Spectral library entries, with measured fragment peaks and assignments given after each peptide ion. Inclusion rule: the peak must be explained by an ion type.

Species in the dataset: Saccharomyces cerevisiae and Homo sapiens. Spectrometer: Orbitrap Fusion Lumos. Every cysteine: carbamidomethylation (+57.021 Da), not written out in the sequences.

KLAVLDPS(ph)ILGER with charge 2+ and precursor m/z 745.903
175.118|0.050 <y1>
242.186|0.073 <b2>
284.196|0.043 <internal LAV>
313.223|0.078 <b3>
361.183|0.048 <y3>
384.297|0.073 <a4>
412.292|0.112 <b4>
474.268|0.046 <y4>
497.381|0.058 <a5>
525.376|0.111 <b5>
587.352|0.053 <y5>
612.408|0.026 <a6>
640.403|0.380 <b6>
696.913|0.988 <prec-H3PO4^2>
753.425|1.000 <y7-H3PO4>
851.402|0.287 <y7>
868.452|0.212 <y8-H3PO4>
966.429|0.065 <y8>
981.537|0.235 <y9-H3PO4>
1079.512|0.115 <y9>
1080.607|0.088 <y10-H3PO4>
1151.641|0.225 <y11-H3PO4>
1178.583|0.045 <y10>
1249.619|0.090 <y11>
1264.724|0.082 <y12-H3PO4>
ID confidence: 99%

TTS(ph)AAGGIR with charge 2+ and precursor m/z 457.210
175.107|0.352 <a2>
175.118|0.102 <y1>
185.092|0.116 <b2-H2O>
203.102|0.209 <b2>
307.174|0.292 <y7-H3PO4^2>
343.160|0.085 <b4-H3PO4>
402.245|0.579 <y4>
473.283|0.626 <y5>
544.320|0.387 <y6>
613.341|1.000 <y7-H3PO4>
711.316|0.202 <y7>
ID confidence: 99%

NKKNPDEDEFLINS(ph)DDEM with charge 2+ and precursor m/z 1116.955
226.118|0.191 <b2-NH3>
485.282|0.424 <b4>
578.175|0.162 <y5-H3PO4>
692.216|0.744 <y6-H3PO4>
697.360|0.113 <b6>
779.383|0.119 <b13^2>
790.193|0.140 <y6>
805.301|0.284 <y7-H3PO4>
903.277|0.232 <y7>
920.396|0.153 <b15^2>
928.910|0.160 <b16-H3PO4^2>
941.431|0.199 <b8>
1067.963|1.000 <prec-H3PO4^2>
1070.472|0.217 <b9>
1200.503|0.224 <b10-NH3>
1217.537|0.316 <b10>
1302.634|0.143 <a11>
1330.622|0.600 <b11>
1425.703|0.171 <b12-H2O>
1443.706|0.968 <b12>
1557.754|0.220 <b13>
1650.637|0.144 <y14-H3PO4>
ID confidence: 99%

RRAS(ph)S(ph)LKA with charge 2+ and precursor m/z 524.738
201.123|0.035 <y2-NH3>
218.150|0.098 <y2>
310.637|0.029 <b5-H3PO4^2>
331.234|0.024 <y3>
367.179|0.064 <b6-H3PO4^2>
400.253|0.035 <y4-H3PO4>
431.227|0.193 <b7-H3PO4^2>
453.268|0.062 <b4-H3PO4>
475.751|1.000 <prec-H3PO4^2>
480.215|0.153 <b7^2>
620.267|0.046 <b5-H3PO4>
733.350|0.116 <b6-H3PO4>
831.326|0.031 <b6>
ID confidence: 99%

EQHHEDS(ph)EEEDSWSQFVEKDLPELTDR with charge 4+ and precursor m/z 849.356
159.092|0.303 <imm W>
175.119|0.209 <y1>
365.691|0.325 <y6^2>
391.195|0.160 <y3>
487.684|0.233 <b8-H3PO4^2>
504.277|0.150 <y4>
552.206|0.208 <b9-H3PO4^2>
601.198|0.185 <b9^2>
657.852|0.119 <y11^2>
730.373|1.000 <y6>
766.744|0.119 <b12^2>
795.414|0.153 <y13^2>
795.904|0.110 <y13^2 13C>
838.930|0.575 <y14^2>
843.461|0.332 <y7>
931.969|0.412 <y15^2>
958.488|0.228 <y8>
975.485|0.397 <y16^2>
1033.000|0.574 <y17^2>
1086.576|0.243 <y9>
1097.522|0.337 <y18^2>
1215.616|0.173 <y10>
1218.985|0.112 <b19^2>
1314.692|0.147 <y11>
ID confidence: 99%